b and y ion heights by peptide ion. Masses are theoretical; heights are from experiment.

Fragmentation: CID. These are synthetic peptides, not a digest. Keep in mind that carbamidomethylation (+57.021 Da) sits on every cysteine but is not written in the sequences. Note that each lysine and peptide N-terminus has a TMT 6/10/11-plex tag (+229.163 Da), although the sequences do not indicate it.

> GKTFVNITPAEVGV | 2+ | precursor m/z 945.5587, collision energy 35
[571.309,13] (y6)
[609.884,12] (b7(2+))
[644.450,2] (b2)
[660.408,33] (b8(2+))
[672.356,5] (y7)
[708.934,1] (b9(2+))
[744.453,23] (b10(2+))
[745.497,4] (b3)
[802.466,1] (y13(2+))
[808.974,100] (b11(2+))
[858.508,70] (b12(2+))
[887.019,30] (b13(2+))
[892.566,4] (b4)
[899.483,1] (y9)
[991.634,8] (b5)
[1105.677,7] (b6)
[1218.761,16] (b7)
[1319.809,39] (b8)
[1487.899,1] (b10)

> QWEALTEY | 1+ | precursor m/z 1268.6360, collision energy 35
[358.229,3] (b1)
[544.308,10] (b2)
[673.351,42] (b3)
[744.388,55] (b4)
[857.472,71] (b5)
[911.415,1] (y7)
[958.520,43] (b6)
[1087.562,100] (b7)

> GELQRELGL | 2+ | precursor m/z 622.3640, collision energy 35
[189.123,7] (y2)
[287.192,12] (b1)
[302.207,4] (y3)
[407.243,83] (b5(2+))
[414.751,2] (y7(2+))
[416.234,96] (b2)
[431.250,2] (y4)
[471.764,81] (b6(2+))
[528.306,73] (b7(2+))
[529.318,69] (b3)
[556.817,100] (b8(2+))
[587.351,16] (y5)
[657.377,67] (b4)
[715.410,19] (y6)
[813.478,7] (b5)
[828.494,71] (y7)
[942.521,3] (b6)
[957.536,12] (y8)
[1055.605,3] (b7)
[1112.626,2] (b8)

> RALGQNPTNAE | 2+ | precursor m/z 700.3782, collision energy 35
[333.140,1] (y3)
[378.240,2] (b5(2+))
[386.271,4] (b1)
[434.188,1] (y4)
[435.261,14] (b6(2+))
[457.308,3] (b2)
[483.788,8] (b7(2+))
[531.241,16] (y5)
[534.312,17] (b8(2+))
[570.393,9] (b3)
[591.333,100] (b9(2+))
[626.852,49] (b10(2+))
[627.414,21] (b4)
[645.284,4] (y6)
[755.473,15] (b5)
[830.364,1] (y8)
[869.515,45] (b6)
[943.448,1] (y9)
[1014.485,1] (y10)
[1067.616,8] (b8)
[1181.659,3] (b9)

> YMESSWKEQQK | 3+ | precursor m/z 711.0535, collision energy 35
[376.276,26] (y1)
[393.234,30] (b1)
[504.334,19] (y2)
[524.274,15] (b2)
[559.850,22] (y5(2+))
[632.393,37] (y3)
[652.890,19] (y6(2+))
[653.317,56] (b3)
[685.863,52] (b7(2+))
[696.406,30] (y7(2+))
[740.349,100] (b4)
[750.384,67] (b8(2+))
[761.435,33] (y4)
[804.443,33] (y9(2+))
[814.413,37] (b9(2+))
[827.381,7] (b5)
[869.964,93] (y10(2+))
[878.442,48] (b10(2+))
[1013.460,7] (b6)
[1118.693,4] (y5)

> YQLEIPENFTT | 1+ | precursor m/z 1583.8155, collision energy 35
[521.292,10] (b2)
[634.376,10] (b3)
[708.320,4] (y6)
[763.419,69] (b4)
[821.404,1] (y7)
[876.503,100] (b5)
[973.556,1] (b6)
[1102.598,8] (b7)
[1216.641,9] (b8)
[1363.710,16] (b9)
[1464.757,13] (b10)

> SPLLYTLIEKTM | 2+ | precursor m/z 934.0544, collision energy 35
[317.202,28] (b1)
[414.255,3] (b2)
[527.339,37] (b3)
[608.364,47] (y3)
[614.346,4] (y8(2+))
[640.423,57] (b4)
[727.431,7] (y10(2+))
[737.406,59] (y4)
[775.957,15] (y11(2+))
[803.486,48] (b5)
[809.005,71] (b10(2+))
[850.491,75] (y5)
[859.529,100] (b11(2+))
[904.534,47] (b6)
[963.575,32] (y6)
[1017.618,28] (b7)
[1064.622,72] (y7)
[1130.702,33] (b8)
[1227.686,76] (y8)
[1259.745,24] (b9)
[1340.770,27] (y9)
[1453.854,4] (y10)
[1550.906,84] (y11)